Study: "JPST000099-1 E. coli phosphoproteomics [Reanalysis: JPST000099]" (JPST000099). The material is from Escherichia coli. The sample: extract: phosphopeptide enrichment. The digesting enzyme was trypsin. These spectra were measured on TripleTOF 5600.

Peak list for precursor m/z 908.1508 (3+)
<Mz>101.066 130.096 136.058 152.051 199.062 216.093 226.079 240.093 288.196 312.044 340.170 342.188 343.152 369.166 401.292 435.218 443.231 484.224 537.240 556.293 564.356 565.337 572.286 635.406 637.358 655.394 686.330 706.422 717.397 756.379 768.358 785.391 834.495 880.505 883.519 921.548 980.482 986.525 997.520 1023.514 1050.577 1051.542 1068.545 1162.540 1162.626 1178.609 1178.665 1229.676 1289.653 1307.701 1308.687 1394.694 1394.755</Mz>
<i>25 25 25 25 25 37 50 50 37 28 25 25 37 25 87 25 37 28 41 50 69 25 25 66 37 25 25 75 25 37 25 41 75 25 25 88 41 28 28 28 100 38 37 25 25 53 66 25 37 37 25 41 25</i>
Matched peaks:
b2-H2O+: 226.079
y3+: 401.292
y4+: 564.356
y5+: 635.406
b7+: 686.330
y6+: 706.422
b8-NH3+: 768.358
b8+: 785.391
y7+: 834.495
b10+: 997.520
y9+: 1050.577
b11-NH3+: 1051.542
y10+: 1178.609
y11-H2O+: 1289.653
y12+: 1394.694
Candidate: NEVTGANVLVAIFSEQESQAAYLLR
How sure: fairly confident
Not ruled out: none
Modifications: none
Elemental formula: C120H192N32O40
Theoretical neutral mass: 2721.3974 Da
Bonds covered: 11 of 24
Protein match: ATP-dependent Clp protease ATP-binding subunit ClpA (clpA, P0ABI1)
Location: 101-125
Measured neutral mass: 2721.431 Da
Residues whose order the peaks leave open: N1-N7, L9-V10, A11-F13, S14-E15, E17-S18, L23-R25